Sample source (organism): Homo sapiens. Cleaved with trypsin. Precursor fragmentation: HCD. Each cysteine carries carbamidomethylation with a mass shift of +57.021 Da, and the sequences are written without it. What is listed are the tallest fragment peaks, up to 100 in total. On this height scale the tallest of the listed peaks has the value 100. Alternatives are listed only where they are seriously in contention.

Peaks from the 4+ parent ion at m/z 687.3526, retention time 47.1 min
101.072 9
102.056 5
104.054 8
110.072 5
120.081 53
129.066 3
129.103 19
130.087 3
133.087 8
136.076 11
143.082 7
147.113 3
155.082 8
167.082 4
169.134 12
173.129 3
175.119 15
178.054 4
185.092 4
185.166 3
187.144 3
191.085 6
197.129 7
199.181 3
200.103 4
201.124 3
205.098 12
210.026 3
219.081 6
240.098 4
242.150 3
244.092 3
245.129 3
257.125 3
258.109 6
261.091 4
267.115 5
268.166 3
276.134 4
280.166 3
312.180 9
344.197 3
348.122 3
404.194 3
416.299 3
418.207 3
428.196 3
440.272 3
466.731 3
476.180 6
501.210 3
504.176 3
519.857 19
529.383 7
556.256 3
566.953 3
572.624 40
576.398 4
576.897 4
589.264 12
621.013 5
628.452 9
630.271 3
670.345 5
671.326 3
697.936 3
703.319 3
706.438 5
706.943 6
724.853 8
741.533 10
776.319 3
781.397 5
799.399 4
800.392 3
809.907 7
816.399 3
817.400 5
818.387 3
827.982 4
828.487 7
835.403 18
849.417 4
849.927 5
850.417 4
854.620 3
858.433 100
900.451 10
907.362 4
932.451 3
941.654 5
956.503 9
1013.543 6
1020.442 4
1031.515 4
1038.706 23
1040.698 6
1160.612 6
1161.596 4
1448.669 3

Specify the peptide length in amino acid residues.
23 residues in total.

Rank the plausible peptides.
SMEQIVFPVPGICQFLTEETKHR
Probability correct: 99%

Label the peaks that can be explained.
{"101.072": "imm. Q", "102.056": "imm. E", "104.054": "imm. M", "110.072": "imm. H", "120.081": "imm. F", "155.082": "internal-PG", "169.134": "internal-PV-CO", "175.119": "y1", "191.085": "a2", "197.129": "internal-PV", "219.081": "b2", "240.098": "internal-EQ-H2O", "242.150": "internal-QI", "245.129": "internal-FP", "258.109": "internal-EQ", "261.091": "internal-ME", "268.166": "internal-PGI", "276.134": "internal-QF", "312.180": "y2", "344.197": "internal-VFP", "348.122": "b3", "428.196": "internal-PGIC", "440.272": "y3", "476.180": "b4", "556.256": "internal-PGICQ", "572.624": "y14+++", "589.264": "b5", "703.319": "internal-PGICQF", "724.853": "y11++", "781.397": "y12++", "799.399": "y6", "809.907": "y13++", "817.400": "b7-H2O", "818.387": "b7-NH3", "835.403": "b7", "849.417": "y14-H2O++", "849.927": "y14-NH3++", "858.433": "y14++", "900.451": "y7", "932.451": "b8", "956.503": "y16++", "1013.543": "y8", "1031.515": "b9", "1160.612": "y9", "1448.669": "y11"}

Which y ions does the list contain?
y1, y2, y3, y6, y7, y8, y9, y11, y12, y13, y14 and y16.

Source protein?
Inositol 1,4,5-trisphosphate-gated calcium channel ITPR3 (ITPR3, Q14573), residues 2132 to 2154.

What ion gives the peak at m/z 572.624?
At m/z 572.624: y14+++, corresponding to the last 14 residues (PGICQFLTEETKHR), charge 3+.

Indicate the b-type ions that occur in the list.
b2, b3, b4, b5, b7, b8 and b9.